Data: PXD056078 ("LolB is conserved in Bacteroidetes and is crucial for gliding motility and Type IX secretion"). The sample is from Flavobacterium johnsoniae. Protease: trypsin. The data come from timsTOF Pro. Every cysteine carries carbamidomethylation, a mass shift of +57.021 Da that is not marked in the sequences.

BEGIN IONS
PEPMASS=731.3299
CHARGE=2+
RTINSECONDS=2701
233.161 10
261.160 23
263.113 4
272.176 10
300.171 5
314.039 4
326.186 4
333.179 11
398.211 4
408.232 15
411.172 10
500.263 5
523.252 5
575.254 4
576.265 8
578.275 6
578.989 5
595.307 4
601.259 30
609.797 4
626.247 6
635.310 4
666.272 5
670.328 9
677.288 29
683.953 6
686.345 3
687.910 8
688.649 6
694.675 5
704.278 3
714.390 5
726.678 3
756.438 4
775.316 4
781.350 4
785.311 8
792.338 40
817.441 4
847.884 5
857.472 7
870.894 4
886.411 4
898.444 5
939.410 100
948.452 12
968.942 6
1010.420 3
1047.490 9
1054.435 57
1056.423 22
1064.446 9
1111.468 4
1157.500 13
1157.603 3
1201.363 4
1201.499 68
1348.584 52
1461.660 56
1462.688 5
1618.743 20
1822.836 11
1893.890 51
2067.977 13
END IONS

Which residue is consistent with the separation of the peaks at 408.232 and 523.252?
Subtraction gives 115.020, which matches the residue mass of aspartate (D) (115.027).

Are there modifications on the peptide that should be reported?
Nope.

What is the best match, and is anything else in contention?
LFFDFDTNEGEK
Assignment confidence: high, 99%

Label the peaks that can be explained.
939.410 = y8, 1201.499 = y10, 1054.435 = y9, 1461.660 = parent, 1348.584 = y11, 792.338 = y7, 601.259 = y10^2, 261.160 = b2, 408.232 = b3, 333.179 = y3, 233.161 = a2, 670.328 = b5, 576.265 = y5, 523.252 = b4, 666.272 = y11-NH3^2, 1111.468 = b9-H2O, 775.316 = y7-NH3, 886.411 = b7

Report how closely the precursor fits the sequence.
Calculation gives m/z 731.3303, hence an error of -0.5 ppm.

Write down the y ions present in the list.
y3, y5, y7, y8, y9, y10 and y11.